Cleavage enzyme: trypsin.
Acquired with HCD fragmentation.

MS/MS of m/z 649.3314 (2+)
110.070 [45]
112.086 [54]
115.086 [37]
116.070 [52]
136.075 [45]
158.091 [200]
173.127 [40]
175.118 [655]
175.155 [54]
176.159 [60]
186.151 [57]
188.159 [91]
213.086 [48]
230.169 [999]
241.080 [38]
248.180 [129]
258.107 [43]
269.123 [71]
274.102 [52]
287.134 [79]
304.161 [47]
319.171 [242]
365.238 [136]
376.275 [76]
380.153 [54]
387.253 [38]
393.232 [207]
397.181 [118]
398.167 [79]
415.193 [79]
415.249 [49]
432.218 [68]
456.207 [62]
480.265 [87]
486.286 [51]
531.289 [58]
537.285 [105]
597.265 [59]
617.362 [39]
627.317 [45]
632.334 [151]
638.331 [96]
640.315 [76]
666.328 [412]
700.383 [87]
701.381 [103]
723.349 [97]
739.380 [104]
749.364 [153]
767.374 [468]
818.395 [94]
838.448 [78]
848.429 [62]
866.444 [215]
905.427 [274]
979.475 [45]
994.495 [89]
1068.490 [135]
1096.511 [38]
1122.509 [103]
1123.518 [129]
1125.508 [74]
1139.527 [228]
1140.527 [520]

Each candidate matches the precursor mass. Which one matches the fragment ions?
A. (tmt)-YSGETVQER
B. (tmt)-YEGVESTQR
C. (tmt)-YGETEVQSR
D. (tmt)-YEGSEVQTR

Choice A, (tmt)-YSGETVQER.

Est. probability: 99%
Peak assignments: 230.17 = intact tag, 175.12 = y1, 767.37 = b5, 666.33 = b4, 905.43 = y8, 866.44 = b6, 393.23 = b1, 158.09 = y1-NH3, 749.36 = b5-H2O, 632.33 = y5, 365.24 = a1, 537.29 = b3, 739.38 = a5, 638.33 = a4, 818.40 = y7, 994.50 = b7, 480.27 = b2, 287.13 = y2-NH3, 415.19 = y3-NH3, 838.45 = a6, 432.22 = y3, 848.43 = b6-H2O, 531.29 = y4, 112.09 = R-NH3 immonium, 274.10 = int. SGE, 304.16 = y2, 136.08 = Y immonium, 258.11 = int. QE
Likely co-fragmented peptide: (tmt)-GQAVDYDGSR [z=2] - 319.17 = y3, 415.25 = b2, 486.29 = b3, 597.27 = y5, 700.38 = b5